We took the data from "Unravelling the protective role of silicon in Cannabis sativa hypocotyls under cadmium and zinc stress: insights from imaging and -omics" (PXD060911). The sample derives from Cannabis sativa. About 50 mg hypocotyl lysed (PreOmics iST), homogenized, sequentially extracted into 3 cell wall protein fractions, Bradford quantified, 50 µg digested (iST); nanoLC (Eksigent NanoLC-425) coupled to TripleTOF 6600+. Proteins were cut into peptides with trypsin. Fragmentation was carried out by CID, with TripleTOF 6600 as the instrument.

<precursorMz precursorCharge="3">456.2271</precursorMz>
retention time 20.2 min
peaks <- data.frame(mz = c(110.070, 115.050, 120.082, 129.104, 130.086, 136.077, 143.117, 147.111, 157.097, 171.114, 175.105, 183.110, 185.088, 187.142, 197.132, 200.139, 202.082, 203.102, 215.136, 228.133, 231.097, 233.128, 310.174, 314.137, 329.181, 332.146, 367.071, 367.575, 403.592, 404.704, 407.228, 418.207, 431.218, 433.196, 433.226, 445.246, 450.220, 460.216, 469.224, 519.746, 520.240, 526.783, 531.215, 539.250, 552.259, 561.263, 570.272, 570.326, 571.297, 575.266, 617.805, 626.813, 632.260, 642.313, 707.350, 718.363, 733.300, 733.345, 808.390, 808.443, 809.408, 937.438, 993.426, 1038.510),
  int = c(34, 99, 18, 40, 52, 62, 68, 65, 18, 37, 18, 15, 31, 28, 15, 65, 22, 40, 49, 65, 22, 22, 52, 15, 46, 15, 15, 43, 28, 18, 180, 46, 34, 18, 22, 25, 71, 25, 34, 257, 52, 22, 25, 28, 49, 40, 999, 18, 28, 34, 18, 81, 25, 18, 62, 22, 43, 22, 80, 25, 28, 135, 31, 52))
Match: GGLTTETHYPYK [99%]
Modified residues: none | Elemental formula: C62H91N15O20 | Precursor error: +2.2 ppm | Intensity explained: 76% | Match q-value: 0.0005 | Measured neutral mass: 1365.659 Da
Explained peaks: {"147.11": "y1", "310.17": "y2", "407.23": "y3", "707.35": "y5", "808.39": "y6", "404.70": "y6++", "937.44": "y7", "469.22": "y7++", "519.75": "y8++", "570.27": "y9++", "626.81": "y10++", "115.05": "b2", "228.13": "b3", "329.18": "b4", "129.10": "y1-H2O", "130.09": "y1-NH3", "460.22": "y7-H2O++", "561.26": "y9-H2O++", "617.81": "y10-H2O++", "642.31": "b7-H2O", "520.24": "b10-H2O++", "200.14": "a3", "450.22": "parent-H2O+++", "143.12": "int(GL-CO)", "171.11": "int(GL)", "203.10": "int(TT)", "231.10": "int(TE)", "314.14": "int(TTE-H2O)", "332.15": "int(TTE)", "531.22": "int(ETHY)", "110.07": "imm(H)", "136.08": "imm(Y)"}